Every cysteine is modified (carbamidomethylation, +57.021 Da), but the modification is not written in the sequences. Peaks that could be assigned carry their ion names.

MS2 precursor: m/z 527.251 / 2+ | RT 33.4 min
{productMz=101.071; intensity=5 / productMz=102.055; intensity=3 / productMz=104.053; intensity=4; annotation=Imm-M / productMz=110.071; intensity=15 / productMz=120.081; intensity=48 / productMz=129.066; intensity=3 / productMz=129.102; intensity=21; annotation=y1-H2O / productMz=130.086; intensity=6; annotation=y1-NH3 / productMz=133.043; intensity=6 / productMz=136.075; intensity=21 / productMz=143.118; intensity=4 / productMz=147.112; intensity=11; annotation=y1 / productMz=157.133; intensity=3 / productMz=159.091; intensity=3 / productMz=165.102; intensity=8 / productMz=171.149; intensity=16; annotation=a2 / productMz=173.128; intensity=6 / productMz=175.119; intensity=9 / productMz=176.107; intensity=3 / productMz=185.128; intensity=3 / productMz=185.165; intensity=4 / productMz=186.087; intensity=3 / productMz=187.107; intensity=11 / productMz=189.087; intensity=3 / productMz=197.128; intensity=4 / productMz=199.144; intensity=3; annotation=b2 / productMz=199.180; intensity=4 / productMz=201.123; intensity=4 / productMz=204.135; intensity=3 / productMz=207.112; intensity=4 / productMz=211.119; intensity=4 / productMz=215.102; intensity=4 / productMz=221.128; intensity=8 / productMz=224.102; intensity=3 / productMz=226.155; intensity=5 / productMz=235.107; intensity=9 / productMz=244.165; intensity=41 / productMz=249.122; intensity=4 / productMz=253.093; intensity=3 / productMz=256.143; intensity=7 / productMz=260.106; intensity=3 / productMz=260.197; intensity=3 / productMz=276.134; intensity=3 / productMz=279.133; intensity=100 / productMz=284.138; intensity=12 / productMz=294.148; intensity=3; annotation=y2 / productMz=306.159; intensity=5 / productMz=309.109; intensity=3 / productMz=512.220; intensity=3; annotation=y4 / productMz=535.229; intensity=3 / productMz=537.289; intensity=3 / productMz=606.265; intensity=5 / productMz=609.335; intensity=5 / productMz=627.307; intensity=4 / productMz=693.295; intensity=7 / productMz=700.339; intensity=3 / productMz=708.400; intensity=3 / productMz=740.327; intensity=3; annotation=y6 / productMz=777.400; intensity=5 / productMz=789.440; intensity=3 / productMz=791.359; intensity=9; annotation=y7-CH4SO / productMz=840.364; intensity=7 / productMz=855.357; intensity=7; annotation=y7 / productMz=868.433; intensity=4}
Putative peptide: VVDLDSMM[Oxidation]K
Confidence in the match: 0.85
Alternative assignments: none of these, probability 0.15
Modifications: oxidation on M8
Calculated mass: 1052.4882 Da
Intensity explained: 16%
Neutral mass: 1052.487 Da
Looks chimeric with: DVFSAACER [z=2] - y1 = 175.119 | b2 = 215.102 | y4 = 535.229 | y5 = 606.265 | y6 = 693.295 | y7 = 840.364

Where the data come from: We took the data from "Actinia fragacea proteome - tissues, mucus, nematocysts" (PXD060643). Origin (species): Actinia fragacea. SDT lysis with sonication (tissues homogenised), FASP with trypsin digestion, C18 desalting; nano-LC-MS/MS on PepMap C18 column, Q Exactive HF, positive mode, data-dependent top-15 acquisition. Sample conditions: material: nematocysts; extract: SDT buffer protein extract, trypsin digest. The peptides come from proteins digested with trypsin. Spectrometer: Q Exactive HF.